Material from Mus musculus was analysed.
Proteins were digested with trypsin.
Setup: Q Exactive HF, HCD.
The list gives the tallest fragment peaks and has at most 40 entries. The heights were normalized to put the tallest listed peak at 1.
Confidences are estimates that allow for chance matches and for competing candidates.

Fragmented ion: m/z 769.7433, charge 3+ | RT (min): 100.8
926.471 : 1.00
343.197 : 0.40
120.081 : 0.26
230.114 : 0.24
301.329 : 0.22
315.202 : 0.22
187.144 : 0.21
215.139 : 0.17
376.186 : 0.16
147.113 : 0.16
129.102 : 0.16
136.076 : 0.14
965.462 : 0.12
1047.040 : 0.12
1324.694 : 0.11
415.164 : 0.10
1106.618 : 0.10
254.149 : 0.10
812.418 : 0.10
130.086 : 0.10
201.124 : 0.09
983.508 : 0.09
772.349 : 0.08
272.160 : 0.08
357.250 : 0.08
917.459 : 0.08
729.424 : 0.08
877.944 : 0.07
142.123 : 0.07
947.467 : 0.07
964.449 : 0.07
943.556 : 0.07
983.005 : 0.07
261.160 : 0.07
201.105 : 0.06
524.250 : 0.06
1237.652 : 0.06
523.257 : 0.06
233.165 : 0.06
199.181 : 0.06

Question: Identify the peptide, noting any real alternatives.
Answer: ITGAIPMGELSMYTLSREPLK
Certainty: secure, 99%

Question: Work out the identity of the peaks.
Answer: [(147.113, "y1 +K"), (357.250, "y3 +PL"), (729.424, "y6 +SRE"), (943.556, "y8 +TL"), (1106.618, "y9 +Y"), (1237.652, "y10 +M"), (1324.694, "y11 +S"), (812.418, "y14 2+ +GEL"), (877.944, "y15 2+ +M"), (926.471, "y16 2+ +P"), (983.005, "y17 2+ +I"), (1047.040, "y19 2+ +GA"), (215.139, "b2 +IT"), (272.160, "b3 +G"), (343.197, "b4 +A"), (129.102, "y1-H2O"), (130.086, "y1-NH3"), (917.459, "y16-H2O 2+"), (254.149, "b3-H2O"), (187.144, "a2"), (315.202, "a4"), (201.124, "internal LS"), (230.114, "internal TGA"), (415.164, "internal PMGE"), (136.076, "immonium Y"), (983.508, "y17 2+ isotope")]

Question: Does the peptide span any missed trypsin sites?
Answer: The peptide has 1, after R17.

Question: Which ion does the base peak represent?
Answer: m/z 926.471 corresponds to y16 2+, i.e. the last 16 residues (PMGELSMYTLSREPLK), charge 2+.